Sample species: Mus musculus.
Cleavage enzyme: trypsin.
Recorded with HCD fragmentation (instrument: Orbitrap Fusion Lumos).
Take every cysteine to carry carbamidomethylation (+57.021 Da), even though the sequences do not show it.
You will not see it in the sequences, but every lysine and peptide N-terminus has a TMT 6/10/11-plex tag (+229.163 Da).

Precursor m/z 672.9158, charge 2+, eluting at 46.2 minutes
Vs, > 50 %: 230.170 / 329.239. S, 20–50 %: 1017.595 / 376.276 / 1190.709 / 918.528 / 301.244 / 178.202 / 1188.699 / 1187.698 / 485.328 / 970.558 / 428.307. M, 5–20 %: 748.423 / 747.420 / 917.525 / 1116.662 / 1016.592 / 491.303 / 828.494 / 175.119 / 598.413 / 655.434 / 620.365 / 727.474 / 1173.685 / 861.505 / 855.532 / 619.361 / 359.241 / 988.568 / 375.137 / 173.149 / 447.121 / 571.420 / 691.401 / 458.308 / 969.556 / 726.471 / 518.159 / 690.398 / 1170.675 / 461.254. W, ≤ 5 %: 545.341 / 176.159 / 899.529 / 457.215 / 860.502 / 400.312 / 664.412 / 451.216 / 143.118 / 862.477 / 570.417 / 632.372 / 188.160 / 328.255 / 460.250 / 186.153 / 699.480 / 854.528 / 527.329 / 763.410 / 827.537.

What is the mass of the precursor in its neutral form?
That works out to 1343.817 Da: (m/z − 1.00728) × 2.

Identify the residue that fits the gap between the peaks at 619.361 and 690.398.
Peak-to-peak difference 71.037; matches alanine (A), residue mass 71.037.

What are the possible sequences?
VVGLGAQDK [firm, 99%]

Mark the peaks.
tag ion = 230.170; a1 = 301.244; b1 = 329.239; y1 = 376.276; a2 = 400.312; b2 = 428.307; b3 = 485.328; y2 = 491.303; a4 = 570.417; b4 = 598.413; y3 = 619.361; b5 = 655.434; y4 = 690.398; b6 = 726.471; y5 = 747.420; b7 = 854.528; y6 = 860.502; y7 = 917.525; b8 = 969.556; y8 = 1016.592